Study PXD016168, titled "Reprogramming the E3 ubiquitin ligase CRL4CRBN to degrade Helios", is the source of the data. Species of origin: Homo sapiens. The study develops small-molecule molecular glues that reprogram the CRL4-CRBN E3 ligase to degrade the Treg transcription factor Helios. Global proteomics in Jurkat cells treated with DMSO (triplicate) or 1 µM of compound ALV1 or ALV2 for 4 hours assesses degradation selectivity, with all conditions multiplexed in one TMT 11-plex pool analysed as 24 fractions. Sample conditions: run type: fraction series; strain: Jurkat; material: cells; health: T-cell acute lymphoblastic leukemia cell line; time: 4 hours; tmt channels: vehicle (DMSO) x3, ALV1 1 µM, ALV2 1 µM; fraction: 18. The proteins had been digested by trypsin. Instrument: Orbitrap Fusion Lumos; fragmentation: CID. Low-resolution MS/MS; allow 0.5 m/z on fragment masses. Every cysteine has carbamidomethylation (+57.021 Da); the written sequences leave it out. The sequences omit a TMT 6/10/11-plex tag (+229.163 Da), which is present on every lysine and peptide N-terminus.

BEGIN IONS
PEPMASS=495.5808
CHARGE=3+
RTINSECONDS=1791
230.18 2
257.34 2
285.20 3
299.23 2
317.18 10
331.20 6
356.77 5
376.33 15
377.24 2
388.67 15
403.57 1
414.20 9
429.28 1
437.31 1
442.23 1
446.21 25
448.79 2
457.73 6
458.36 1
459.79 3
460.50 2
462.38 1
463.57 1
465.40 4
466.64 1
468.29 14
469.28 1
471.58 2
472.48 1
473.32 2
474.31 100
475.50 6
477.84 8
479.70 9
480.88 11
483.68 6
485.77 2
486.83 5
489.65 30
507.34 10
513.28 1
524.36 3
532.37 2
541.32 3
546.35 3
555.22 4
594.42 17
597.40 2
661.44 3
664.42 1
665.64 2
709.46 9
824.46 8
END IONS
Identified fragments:
y(1) 376.33
y(2) 507.34
y(3) 594.42
y(4) 709.46
y(5) 824.46
b(2) 524.36
b(3) 661.44
b(3)^2+ 331.20
b(4)^2+ 388.67
b(5)^2+ 446.21
b(6)-H2O^2+ 480.88
Interpretation: M[+15.9949]FHDDSMK 0.99
Modifications: oxidation on M1 | Chemical formula: C58[13C]8H103N13[15N]2O19S2 | Calculated monoisotopic mass: 1483.7205 Da | Precursor error: +0.0 ppm | Intensity explained: 32% | Backbone bonds with an ion: 6 of 7 | Protein match: Chromatin assembly factor 1 subunit B (CHAF1B, Q13112) | Position in protein: 227-234 | Protein's organism: Homo sapiens | Neutral mass: 1483.721 Da | Order not shown by the fragments: M1-F2